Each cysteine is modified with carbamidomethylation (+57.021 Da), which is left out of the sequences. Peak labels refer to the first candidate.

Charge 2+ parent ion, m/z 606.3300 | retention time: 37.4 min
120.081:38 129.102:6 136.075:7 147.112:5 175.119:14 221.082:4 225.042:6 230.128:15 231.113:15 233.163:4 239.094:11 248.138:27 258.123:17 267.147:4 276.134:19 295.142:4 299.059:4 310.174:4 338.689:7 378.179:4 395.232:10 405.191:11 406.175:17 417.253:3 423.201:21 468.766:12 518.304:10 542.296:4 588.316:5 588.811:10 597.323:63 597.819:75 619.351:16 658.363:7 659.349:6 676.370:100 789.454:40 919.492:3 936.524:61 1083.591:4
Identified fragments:
mz,ion
175.119,y1
417.253,y3
518.304,y4
619.351,y5
676.370,y6
338.689,y6++
789.454,y7
395.232,y7++
936.524,y8
468.766,y8++
1083.591,y9
542.296,y9++
276.134,b2
423.201,b3
658.363,y6-H2O
659.349,y6-NH3
919.492,y8-NH3
258.123,b2-H2O
405.191,b3-H2O
406.175,b3-NH3
248.138,a2
597.323,prec-H2O++
597.819,prec-NH3++
267.147,internal-FF-CO
295.142,internal-FF
120.081,F immonium
Candidate: QFFLGTTNKR, secure, 99%
PTMs: none; Chemical formula: C55H86N16O15; Bonds covered: 8 of 9; Protein: Armadillo repeat-containing protein 1 (ARMC1, Q9NVT9); Location: 132-141; Protein's organism: Homo sapiens

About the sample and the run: The sample material stems from Homo sapiens. Tandem mass spectra were obtained by HCD.